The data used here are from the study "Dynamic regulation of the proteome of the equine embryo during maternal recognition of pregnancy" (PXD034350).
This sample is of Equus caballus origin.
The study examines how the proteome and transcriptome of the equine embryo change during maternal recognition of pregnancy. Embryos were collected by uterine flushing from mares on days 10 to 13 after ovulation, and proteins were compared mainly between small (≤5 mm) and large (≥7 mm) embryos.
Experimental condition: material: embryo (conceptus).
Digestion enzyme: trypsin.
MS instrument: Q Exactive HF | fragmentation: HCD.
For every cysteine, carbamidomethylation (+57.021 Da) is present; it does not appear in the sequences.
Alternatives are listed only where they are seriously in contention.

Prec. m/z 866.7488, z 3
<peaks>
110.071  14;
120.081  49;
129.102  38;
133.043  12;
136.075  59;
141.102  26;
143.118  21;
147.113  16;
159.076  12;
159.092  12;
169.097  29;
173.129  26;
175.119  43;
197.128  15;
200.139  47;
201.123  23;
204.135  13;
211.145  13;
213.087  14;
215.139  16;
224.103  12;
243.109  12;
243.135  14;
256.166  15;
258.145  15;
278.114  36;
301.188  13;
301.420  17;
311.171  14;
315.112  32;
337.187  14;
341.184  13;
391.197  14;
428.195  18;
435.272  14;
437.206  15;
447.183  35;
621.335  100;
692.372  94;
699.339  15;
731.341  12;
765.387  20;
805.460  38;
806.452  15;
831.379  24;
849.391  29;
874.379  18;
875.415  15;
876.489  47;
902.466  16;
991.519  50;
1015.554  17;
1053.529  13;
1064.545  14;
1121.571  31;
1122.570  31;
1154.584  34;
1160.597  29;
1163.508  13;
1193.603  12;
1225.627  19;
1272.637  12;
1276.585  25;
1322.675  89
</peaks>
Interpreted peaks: none
Best hit: none found